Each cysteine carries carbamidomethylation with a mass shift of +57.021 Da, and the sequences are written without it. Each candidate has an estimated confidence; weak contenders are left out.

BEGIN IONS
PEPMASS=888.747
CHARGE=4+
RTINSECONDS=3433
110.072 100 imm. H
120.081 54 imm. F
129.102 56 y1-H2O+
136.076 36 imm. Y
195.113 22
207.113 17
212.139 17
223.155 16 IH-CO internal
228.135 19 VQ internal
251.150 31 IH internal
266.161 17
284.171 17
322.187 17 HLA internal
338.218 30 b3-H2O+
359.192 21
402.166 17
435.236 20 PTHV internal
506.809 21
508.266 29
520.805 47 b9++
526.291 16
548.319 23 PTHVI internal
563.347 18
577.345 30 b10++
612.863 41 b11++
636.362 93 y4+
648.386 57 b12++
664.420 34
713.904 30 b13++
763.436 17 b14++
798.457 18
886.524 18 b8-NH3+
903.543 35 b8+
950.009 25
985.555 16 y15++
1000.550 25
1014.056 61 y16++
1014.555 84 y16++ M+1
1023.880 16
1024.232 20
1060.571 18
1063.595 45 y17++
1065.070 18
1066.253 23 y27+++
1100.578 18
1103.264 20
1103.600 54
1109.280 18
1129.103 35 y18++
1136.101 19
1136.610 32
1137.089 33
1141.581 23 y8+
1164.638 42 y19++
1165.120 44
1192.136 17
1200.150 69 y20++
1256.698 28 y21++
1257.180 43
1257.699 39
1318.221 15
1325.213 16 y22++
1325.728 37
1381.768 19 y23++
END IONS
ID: KVQPTHVIHLAAMVGGLFRNIKYNLDFWRK (90%)
Modified residues: none
Cleavages seen: 12 of 29
Protein: GDP-L-fucose synthase (GFUS, Q13630)
Location: 60-89
Residues the ladder does not order: K1-Q3, P4-V7, G16-K22, Y23-D26, F27-K30

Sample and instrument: Sample: Homo sapiens. Spectra were acquired by HCD fragmentation.